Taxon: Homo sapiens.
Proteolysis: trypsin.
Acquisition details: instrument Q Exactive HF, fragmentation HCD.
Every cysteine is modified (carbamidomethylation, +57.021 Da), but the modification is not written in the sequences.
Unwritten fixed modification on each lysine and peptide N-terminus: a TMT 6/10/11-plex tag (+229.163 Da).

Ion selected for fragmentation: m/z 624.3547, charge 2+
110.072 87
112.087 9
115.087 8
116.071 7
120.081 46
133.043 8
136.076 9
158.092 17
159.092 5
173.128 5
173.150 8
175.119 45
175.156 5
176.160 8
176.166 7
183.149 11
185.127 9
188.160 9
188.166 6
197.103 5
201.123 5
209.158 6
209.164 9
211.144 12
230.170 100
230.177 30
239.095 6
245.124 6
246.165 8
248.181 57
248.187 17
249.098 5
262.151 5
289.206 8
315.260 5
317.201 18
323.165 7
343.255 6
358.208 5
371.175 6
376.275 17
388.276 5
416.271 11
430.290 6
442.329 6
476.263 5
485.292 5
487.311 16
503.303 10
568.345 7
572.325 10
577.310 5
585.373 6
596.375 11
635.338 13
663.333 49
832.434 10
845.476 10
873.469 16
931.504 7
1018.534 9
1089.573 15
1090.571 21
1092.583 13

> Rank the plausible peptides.
SVSCPLLSR, 0.99

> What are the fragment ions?
175.12 [y1], 262.15 [y2], 585.37 [y5], 832.43 [y7], 931.50 [y8], 317.20 [b1], 416.27 [b2], 503.30 [b3], 663.33 [b4], 873.47 [b6], 158.09 [y1-NH3], 245.12 [y2-NH3], 358.21 [y3-NH3], 568.35 [y5-NH3], 485.29 [b3-H2O], 289.21 [a1], 388.28 [a2], 635.34 [a4], 845.48 [a6], 371.18 [int. CPL], 112.09 [imm. R-NH3], 133.04 [imm. C(cam)], 230.17 [intact tag]

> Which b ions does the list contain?
b1, b2, b3, b4 and b6.

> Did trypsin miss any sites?
None were missed.

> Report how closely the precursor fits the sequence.
Error in ppm: +3.4 (calculated m/z 624.3526).

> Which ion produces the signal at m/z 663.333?
m/z 663.333, ion b4, the first 4 residues (SVSC), charge 1+.